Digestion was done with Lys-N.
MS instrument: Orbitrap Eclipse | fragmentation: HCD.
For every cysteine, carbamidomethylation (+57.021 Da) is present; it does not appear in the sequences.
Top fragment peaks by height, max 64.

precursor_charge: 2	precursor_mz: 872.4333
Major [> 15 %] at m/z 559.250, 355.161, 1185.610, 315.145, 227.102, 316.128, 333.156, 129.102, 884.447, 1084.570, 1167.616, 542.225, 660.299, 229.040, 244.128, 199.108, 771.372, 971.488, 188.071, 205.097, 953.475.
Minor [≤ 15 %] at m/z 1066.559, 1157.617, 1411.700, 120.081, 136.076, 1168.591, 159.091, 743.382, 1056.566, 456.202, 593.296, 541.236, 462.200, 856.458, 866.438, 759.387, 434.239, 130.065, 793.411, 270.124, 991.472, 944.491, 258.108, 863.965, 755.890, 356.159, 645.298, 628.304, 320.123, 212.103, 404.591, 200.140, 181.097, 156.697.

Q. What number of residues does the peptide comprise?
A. 15 residues.

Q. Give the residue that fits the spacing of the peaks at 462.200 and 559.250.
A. Observed difference: 97.050. Matching residue: proline (P). Residue mass: 97.053.

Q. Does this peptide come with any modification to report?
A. No, nothing to report.

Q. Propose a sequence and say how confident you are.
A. KYAASSYLSLTPEQW (prob. 0.99)

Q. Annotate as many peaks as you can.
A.
Imm-Y 136.076
Imm-W 159.091
int(TP-H2O) 181.097
int(TP) 199.108
y1+ 205.097
int(PE) 227.102
int(EQ) 258.108
y2-H2O+ 315.145
y2-NH3+ 316.128
y2+ 333.156
int(PEQ) 355.161
b4+ 434.239
y3+ 462.200
y4-H2O+ 541.236
y4-NH3+ 542.225
y4+ 559.250
y5+ 660.299
b7+ 771.372
a8+ 856.458
b8-H2O+ 866.438
b8+ 884.447
b9-H2O+ 953.475
b9+ 971.488
a10+ 1056.566
b10-H2O+ 1066.559
b10+ 1084.570
a11+ 1157.617
b11-H2O+ 1167.616
b11-NH3+ 1168.591
b11+ 1185.610
b13+ 1411.700

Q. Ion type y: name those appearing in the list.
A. y1, y2, y3, y4 and y5.

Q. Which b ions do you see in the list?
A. b4, b7, b8, b9, b10, b11 and b13.